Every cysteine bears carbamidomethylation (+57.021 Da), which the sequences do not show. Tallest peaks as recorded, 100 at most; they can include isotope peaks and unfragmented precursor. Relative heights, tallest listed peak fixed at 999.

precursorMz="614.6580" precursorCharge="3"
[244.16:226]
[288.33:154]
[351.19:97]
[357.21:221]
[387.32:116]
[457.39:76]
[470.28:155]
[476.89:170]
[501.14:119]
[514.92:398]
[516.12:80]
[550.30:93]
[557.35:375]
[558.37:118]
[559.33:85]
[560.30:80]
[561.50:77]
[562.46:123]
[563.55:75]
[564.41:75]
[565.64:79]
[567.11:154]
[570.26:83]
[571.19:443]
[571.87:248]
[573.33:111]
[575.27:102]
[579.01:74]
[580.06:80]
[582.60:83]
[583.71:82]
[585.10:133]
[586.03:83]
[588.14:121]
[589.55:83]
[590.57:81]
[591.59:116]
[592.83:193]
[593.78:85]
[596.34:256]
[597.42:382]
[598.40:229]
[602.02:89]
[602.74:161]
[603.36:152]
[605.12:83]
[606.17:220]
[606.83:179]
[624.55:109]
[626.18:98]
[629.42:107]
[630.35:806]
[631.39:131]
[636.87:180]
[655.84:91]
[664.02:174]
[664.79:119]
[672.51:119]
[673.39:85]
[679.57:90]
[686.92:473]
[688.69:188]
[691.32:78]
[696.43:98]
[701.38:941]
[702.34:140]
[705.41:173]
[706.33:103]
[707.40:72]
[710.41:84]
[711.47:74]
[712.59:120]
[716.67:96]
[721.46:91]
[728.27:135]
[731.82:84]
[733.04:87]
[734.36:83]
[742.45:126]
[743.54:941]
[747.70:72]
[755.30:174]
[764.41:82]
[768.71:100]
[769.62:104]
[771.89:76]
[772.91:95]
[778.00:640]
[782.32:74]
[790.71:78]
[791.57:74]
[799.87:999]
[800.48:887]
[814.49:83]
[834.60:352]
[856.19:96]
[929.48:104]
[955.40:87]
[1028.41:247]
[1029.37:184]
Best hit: NELIDKAEDIADQVLR
Confidence: confident
Close rivals: none found
Share of listed intensity explained: 46%
Backbone bonds with an ion: 12 of 15
Residues the ladder does not order: N1-E2, A7-E8, D12-Q13
Peak identities: b2 244.16 | y2 288.33 | b3 or b6^2 357.21 | y3 387.32 | b8^2 457.39 | b4 470.28 | b9^2 514.92 | y10^2 565.64 | b10^2 571.19 | b11^2 606.83 | y11^2 629.42 | y5 630.35 | y5 13C 631.39 | y12^2 686.92 | y6 701.38 | y6 13C 702.34 | b13^2 728.27 | y13^2 743.54 | b14^2 778.00 | y14^2 799.87 | y7 814.49 | b15^2 834.60 | y8 929.48 | b9 1028.41 | b9 13C 1029.37

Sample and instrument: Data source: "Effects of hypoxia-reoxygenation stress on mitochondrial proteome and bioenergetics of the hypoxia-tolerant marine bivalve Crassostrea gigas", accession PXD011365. The sample was obtained from Magallana gigas. Experimental condition: material: gill mitochondria; extract: phosphoprotein-enriched mitochondrial proteins. Digestion was done with trypsin. MS2 resolution: low (0.5 m/z tolerance).